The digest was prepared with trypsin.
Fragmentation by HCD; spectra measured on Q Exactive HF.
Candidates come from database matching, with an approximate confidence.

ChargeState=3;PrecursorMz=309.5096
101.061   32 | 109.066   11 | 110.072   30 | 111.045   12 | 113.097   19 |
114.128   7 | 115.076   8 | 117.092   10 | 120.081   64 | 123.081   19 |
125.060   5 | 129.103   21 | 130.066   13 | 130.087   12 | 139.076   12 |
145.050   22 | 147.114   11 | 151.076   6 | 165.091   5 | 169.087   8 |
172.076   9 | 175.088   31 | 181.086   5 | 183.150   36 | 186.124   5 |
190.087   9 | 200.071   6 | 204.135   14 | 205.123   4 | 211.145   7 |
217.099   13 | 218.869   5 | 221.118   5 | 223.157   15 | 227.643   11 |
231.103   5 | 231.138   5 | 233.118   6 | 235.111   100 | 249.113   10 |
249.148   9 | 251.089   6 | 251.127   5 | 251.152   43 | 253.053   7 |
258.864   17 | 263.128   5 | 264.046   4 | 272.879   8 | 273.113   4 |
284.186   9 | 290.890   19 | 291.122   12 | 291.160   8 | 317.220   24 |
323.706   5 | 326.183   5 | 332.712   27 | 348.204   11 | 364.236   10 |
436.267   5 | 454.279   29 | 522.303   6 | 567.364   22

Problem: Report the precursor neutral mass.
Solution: 925.507 Da [(m/z − 1.00728) × 3].

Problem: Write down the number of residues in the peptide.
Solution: 8 residues.

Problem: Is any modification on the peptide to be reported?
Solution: No reportable modification.

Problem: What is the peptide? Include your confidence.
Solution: DFPLHLGK - 99%

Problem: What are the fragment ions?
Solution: Imm-H = 110.072, Imm-F = 120.081, y1-H2O = 129.103, y1-NH3 = 130.087, y1 = 147.114, y2-H2O = 186.124, y2 = 204.135, y4(2+) = 227.643, a2 = 235.111, y5(2+) = 284.186, y3 = 317.220, y6(2+) = 332.712, internal PLH = 348.204, internal LHL = 364.236, y4-H2O = 436.267, y4 = 454.279, y5 = 567.364

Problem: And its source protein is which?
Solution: Mediator of DNA damage checkpoint protein 1 (MDC1, Q14676), residues 46 to 53.

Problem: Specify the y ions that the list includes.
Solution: y1, y2, y3, y4, y5 and y6.

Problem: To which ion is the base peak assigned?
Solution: It is a2 at m/z 235.111: the first 2 residues (DF), charge 1+, minus CO.